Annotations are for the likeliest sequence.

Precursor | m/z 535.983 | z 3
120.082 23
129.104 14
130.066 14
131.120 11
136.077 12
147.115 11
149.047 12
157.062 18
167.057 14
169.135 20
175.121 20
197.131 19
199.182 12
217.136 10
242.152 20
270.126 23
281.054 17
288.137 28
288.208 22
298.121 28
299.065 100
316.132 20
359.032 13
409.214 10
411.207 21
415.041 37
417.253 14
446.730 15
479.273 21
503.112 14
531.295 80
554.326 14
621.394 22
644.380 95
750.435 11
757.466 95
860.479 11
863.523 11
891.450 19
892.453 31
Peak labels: y1 +R = 175.121, y5 = 621.394, y6 +E = 750.435, y7 +L = 863.523, y9++ +PF = 554.326, b2 +LQ = 242.152, imm(F) = 120.082
Putative peptide: LQVASPFLEPHLVR
Reliability: fairly high, 90%
Competing matches: none in contention
Modified residues: none
Chemical formula: C75H120N20O19
Monoisotopic mass: 1604.9039 Da
Matched intensity: 12%
Bonds covered: 6 of 13
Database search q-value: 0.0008
Taxon: Homo sapiens
Neutral mass: 1604.927 Da

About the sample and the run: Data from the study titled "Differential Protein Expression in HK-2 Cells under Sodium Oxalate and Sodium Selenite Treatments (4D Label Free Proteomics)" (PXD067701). This sample is of Homo sapiens origin. Experimental condition: strain: HK-2; material: cells. The proteins were cleaved with trypsin. MS/MS on Q Exactive, fragmentation by HCD.